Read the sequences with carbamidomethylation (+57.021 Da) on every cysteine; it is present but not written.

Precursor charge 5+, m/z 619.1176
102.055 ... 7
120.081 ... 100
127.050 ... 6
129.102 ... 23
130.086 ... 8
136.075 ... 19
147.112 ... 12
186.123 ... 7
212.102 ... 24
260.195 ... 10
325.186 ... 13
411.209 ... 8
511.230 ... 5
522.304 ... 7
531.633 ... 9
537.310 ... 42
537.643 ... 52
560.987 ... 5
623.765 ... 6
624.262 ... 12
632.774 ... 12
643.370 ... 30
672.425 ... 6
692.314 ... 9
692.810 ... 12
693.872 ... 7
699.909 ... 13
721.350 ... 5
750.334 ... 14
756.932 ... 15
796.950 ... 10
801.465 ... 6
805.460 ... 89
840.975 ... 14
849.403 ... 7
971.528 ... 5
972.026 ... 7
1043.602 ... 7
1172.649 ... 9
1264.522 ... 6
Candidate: YGKDATNVGDEGGFAPNILENKEGLELLK
Conf.: almost certain, 99%
Lower-ranked matches: nothing close
Explained intensity: 91% | Backbone bonds with an ion: 16 of 28 | Observed mass: 3090.552 Da
Ion assignments:
immonium E 102.055
immonium F 120.081
y1-H2O 129.102
y1-NH3 130.086
immonium Y 136.075
y1 147.112
int GK 186.123
int PN 212.102
y2 260.195
int PNI 325.186
b10 2+ 511.230
y9 2+ 522.304
y14 3+ 537.310
y14 3+ iso1 537.643
y15 3+ 560.987
b13-H2O 2+ 623.765
b13-NH3 2+ 624.262
b13 2+ 632.774
y11 2+ 643.370
y6 672.425
y12 2+ 699.909
b7 750.334
y13 2+ 756.932
y14-NH3 2+ 796.950
y7 801.465
y14 2+ 805.460
y15 2+ 840.975
b8 849.403
y18 2+ 971.528
y18 2+ iso1 972.026
y9 1043.602
y10 1172.649
b13 1264.522

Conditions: Sample from Homo sapiens. Sample conditions: clinical group: acute myeloid leukemia; method: Q Exactive LC-MS/MS. Proteolysis: trypsin. The method of fragmentation was HCD.